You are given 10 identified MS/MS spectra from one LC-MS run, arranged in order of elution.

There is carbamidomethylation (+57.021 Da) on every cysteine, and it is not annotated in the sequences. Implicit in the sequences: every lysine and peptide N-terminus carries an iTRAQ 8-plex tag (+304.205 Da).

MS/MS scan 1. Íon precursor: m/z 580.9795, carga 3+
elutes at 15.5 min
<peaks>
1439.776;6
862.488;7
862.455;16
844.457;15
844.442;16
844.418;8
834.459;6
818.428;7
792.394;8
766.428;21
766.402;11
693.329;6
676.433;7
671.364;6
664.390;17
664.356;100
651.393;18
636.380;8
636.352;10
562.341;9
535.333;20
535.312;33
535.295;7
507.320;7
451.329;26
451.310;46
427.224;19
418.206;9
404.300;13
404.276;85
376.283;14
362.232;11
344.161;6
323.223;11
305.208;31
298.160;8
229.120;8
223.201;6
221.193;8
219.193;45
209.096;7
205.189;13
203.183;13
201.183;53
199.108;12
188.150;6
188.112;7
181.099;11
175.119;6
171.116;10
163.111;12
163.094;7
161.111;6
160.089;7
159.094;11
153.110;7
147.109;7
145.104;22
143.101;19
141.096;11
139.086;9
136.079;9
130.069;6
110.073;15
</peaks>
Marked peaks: 451.310 y1 +K | 651.393 y3 +AE | 766.428 y4 +D | 404.276 b1 +V | 535.312 b2 +M | 664.356 b3 +E | 862.455 b5 +PT | 562.341 y2-H2O | 862.488 y5-NH3 | 844.457 b5-H2O | 376.283 a1 | 507.320 a2 | 636.352 a3 | 834.459 a5 | 305.208 intact tag
Suggested sequence: VMEPTIDAEK
Conf.: almost certain
Bond coverage: 7 of 9
Neutral mass: 1739.917 Da

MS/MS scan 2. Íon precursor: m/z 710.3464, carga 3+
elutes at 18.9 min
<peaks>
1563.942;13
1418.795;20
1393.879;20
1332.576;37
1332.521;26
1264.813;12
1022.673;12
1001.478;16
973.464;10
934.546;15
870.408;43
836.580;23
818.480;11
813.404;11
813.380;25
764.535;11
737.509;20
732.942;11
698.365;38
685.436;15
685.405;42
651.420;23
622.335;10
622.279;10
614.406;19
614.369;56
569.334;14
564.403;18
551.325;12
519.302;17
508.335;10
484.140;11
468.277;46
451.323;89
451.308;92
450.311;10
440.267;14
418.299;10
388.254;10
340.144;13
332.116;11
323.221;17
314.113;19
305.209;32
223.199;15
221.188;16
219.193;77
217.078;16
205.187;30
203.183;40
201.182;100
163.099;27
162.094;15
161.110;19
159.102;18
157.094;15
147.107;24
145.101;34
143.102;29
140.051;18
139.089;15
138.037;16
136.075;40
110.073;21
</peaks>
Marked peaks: 451.323 y1 +K | 685.405 y3 +AY | 468.277 b1 +Y | 569.334 b2 +T | 698.365 b3 +E | 136.075 immonium Y
Suggested sequence: YTENGMSEDLAYK
Conf.: highly likely
Bond coverage: 5 of 12
Neutral mass: 2128.017 Da

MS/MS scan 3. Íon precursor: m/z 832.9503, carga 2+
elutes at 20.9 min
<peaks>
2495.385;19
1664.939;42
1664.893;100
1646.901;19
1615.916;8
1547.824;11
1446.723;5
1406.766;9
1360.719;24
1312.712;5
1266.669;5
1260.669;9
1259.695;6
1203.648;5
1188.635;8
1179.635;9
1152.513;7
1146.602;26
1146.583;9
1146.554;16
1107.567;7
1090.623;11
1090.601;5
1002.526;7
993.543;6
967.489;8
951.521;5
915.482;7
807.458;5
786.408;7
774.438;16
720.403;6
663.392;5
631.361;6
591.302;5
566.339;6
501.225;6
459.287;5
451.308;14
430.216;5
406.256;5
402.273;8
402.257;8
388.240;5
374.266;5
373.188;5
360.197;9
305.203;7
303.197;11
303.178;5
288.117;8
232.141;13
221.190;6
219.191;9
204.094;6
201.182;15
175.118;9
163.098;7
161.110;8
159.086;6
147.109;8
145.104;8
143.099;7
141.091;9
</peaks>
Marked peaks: 175.118 y1 +R | 232.141 y2 +G | 915.482 y9 | 1002.526 y10 +S | 406.256 b1 +T | 663.392 b4 +GSL | 1664.893 p
Suggested sequence: TGSLSLTLSGPDGR
Conf.: highly likely
Bond coverage: 5 of 13
Neutral mass: 1663.886 Da

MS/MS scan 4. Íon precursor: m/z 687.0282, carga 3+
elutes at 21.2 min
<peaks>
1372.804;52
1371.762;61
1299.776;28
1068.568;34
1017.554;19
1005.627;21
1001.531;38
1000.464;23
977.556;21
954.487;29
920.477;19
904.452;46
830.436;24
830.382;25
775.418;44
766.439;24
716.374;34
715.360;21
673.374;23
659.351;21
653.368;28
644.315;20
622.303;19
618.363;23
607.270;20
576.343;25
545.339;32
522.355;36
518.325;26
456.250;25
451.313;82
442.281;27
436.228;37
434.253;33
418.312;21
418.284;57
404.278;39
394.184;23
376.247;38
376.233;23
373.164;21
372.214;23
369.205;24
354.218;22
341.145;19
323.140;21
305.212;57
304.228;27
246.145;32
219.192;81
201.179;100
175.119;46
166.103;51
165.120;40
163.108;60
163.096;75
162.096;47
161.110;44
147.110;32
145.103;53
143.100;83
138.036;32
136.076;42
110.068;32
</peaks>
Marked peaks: 175.119 y1 +R | 442.281 y4 +APV | 715.360 y7 +GSE | 404.278 b1 +V | 518.325 b2 +N | 775.418 b4 +QE | 904.452 b5 +E | 1017.554 b6 +I | 354.218 y3-NH3 | 305.212 intact tag
Suggested sequence: VNQEEIVLDGSEAPVR
Conf.: highly likely
Bond coverage: 8 of 15
Neutral mass: 2058.063 Da

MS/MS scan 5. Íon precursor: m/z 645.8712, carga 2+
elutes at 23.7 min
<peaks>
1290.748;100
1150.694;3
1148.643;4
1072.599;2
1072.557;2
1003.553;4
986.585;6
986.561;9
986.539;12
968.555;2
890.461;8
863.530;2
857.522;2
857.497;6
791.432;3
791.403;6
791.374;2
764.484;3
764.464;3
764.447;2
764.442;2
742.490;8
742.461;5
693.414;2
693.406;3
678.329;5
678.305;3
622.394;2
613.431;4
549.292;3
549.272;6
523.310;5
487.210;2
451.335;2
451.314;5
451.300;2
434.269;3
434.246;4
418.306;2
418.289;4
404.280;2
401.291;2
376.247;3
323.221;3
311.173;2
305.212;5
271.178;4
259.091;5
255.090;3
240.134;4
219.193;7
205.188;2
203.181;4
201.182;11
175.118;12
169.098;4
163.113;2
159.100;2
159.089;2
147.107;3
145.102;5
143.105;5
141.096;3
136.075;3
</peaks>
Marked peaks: 175.118 y1 +R | 401.291 y3 +IL | 613.431 y5 +LV | 742.490 y6 +E | 857.497 y7 +D | 549.292 b2 +ED | 678.329 b3 +E | 791.403 b4 +L | 890.461 b5 +V | 1003.553 b6 +I | 271.178 y2-NH3 | 1290.748 p | 305.212 intact tag
Suggested sequence: EDELVILR
Conf.: almost certain
Bond coverage: 7 of 7
Neutral mass: 1289.728 Da

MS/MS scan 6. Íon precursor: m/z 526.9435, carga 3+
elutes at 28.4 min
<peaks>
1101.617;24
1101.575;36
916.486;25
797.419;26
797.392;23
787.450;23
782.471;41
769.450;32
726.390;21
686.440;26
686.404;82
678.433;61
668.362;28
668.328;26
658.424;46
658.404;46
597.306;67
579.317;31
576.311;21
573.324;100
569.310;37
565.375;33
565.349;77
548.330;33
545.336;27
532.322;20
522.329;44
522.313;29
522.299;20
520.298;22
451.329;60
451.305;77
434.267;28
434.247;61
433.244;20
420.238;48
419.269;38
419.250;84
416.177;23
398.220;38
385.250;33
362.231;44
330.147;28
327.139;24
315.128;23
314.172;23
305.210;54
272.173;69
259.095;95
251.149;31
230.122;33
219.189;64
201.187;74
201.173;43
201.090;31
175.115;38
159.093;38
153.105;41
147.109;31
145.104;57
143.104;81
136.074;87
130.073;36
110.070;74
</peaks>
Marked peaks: 272.173 y2 +PR | 385.250 y3 +L | 522.313 y4 +H | 782.471 y6 +FL | 434.247 b1 +E | 668.362 b3 +YA | 797.392 b4 +E | 579.317 b2-H2O | 110.070 immonium H | 136.074 immonium Y | 305.210 intact tag
Suggested sequence: EYAEFLHLPR
Conf.: almost certain
Bond coverage: 6 of 9
Neutral mass: 1577.809 Da

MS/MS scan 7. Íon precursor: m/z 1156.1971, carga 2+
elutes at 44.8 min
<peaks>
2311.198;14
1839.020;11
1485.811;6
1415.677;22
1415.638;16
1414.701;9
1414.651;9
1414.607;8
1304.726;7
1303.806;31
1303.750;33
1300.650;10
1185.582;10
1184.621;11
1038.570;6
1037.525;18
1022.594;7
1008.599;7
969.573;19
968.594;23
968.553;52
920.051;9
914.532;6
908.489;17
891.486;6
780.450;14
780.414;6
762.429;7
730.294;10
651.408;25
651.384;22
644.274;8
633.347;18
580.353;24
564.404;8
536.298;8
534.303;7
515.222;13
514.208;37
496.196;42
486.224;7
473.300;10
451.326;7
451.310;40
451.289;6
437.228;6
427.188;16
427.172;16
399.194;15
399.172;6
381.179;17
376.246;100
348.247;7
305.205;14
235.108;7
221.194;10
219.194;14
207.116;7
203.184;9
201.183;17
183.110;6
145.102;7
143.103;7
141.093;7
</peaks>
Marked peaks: 451.310 y1 +K | 564.404 y2 +L | 1022.594 y6 | 1303.750 y9 +PAL | 920.051 y14 2+ | 968.553 y15 2+ +P | 376.246 b1 +A | 473.300 b2 +P | 1008.599 b7 | 348.247 a1
Suggested sequence: APPPIEVPALSLEELK
Conf.: highly likely
Bond coverage: 6 of 15
Neutral mass: 2310.380 Da

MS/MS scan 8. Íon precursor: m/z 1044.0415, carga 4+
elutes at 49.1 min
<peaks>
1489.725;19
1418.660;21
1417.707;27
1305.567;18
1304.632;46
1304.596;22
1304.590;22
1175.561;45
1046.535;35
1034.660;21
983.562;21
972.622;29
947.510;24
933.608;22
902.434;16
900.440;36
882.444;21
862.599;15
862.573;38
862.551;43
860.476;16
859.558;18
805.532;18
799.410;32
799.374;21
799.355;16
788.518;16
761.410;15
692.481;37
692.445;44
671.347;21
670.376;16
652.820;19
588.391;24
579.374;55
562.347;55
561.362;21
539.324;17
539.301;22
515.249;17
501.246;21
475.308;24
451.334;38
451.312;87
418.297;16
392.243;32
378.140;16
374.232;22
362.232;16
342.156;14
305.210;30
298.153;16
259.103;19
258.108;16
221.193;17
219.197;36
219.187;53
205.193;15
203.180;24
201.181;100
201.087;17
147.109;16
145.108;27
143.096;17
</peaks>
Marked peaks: 451.312 y1 +K | 579.374 y2 +Q | 805.532 y4 +LL | 862.573 y5 +G | 933.608 y6 +A | 1034.660 y7 +T | 392.243 b1 +S | 799.410 b4 +FME | 900.440 b5 +T | 1175.561 b7 +FQ | 1304.596 b8 +E | 1417.707 b9 +I | 561.362 y2-H2O | 562.347 y2-NH3 | 788.518 y4-NH3 | 882.444 b5-H2O | 305.210 intact tag
Suggested sequence: SFMETFQEIAESQSKAENAEASDTAGLLQK
Conf.: highly likely
Bond coverage: 12 of 29
Taxon: Arachis hypogaea
Neutral mass: 4172.137 Da

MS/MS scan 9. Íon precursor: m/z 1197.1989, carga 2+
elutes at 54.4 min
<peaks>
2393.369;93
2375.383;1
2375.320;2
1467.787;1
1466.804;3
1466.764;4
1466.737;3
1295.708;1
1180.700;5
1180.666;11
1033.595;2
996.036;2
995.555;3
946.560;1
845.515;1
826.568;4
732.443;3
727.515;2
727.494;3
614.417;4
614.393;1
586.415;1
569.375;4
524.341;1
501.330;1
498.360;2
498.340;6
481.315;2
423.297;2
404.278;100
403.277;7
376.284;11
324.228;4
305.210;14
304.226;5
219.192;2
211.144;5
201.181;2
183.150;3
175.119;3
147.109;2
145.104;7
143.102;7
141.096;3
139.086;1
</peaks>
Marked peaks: 175.119 y1 +R | 498.340 y4 +PLI | 569.375 y5 +A | 732.443 y6 +Y | 845.515 y7 +L | 946.560 y8 +T | 1033.595 y9 +S | 1180.666 y10 +F | 1295.708 y11 +D | 1466.764 y13 +GN | 995.555 y18 2+ | 404.278 b1 +V | 501.330 b2 +P | 614.417 b3 +I | 727.494 b4 +I | 826.568 b5 +V | 481.315 y4-NH3 | 376.284 a1 | 586.415 a3 | 2393.369 p | 183.150 internal PI-CO | 211.144 internal PI | 324.228 internal PII | 423.297 internal PIIV | 524.341 internal PIIVT | 305.210 intact tag
Suggested sequence: VPIIVTGNDFSTLYAPLIR
Conf.: almost certain
Bond coverage: 15 of 18
Neutral mass: 2392.383 Da

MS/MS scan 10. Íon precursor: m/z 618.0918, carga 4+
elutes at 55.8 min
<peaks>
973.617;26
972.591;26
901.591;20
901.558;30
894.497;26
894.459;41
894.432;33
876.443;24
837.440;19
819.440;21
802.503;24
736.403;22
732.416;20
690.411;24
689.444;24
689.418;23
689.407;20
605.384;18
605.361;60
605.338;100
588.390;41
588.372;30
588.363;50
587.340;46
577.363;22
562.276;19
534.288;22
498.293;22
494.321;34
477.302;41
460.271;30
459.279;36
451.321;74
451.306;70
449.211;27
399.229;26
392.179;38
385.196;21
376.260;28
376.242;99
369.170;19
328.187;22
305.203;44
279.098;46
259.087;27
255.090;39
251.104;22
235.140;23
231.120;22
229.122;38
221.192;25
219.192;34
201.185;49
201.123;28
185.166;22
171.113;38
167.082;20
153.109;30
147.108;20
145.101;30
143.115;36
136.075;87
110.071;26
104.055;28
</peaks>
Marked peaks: 451.321 y1 +K | 588.372 y2 +H | 689.418 y3 +T | 802.503 y4 +L | 901.591 y5 +V | 477.302 b2 +AT | 605.361 b3 +Q | 736.403 b4 +M | 837.440 b5 +T | 894.459 b6 +G | 459.279 b2-H2O | 587.340 b3-H2O | 819.440 b5-H2O | 876.443 b6-H2O | 577.363 a3 | 328.187 internal DLV | 392.179 internal IYD | 104.055 immonium M | 110.071 immonium H | 136.075 immonium Y
Suggested sequence: ATQMTGIYDLVAVLTHK
Conf.: almost certain
Bond coverage: 10 of 16
Neutral mass: 2468.338 Da

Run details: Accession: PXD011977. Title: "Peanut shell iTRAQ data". Sample source (organism): Arachis hypogaea. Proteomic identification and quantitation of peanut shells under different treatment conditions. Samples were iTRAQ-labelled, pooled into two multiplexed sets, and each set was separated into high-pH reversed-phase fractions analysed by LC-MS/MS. Recorded for this sample: run type: fraction series; material: shell; extract: high-pH reversed-phase peptide fraction; itraq channels: mixed treatment conditions. Proteins were subjected to digestion with trypsin. Run on TripleTOF 5600.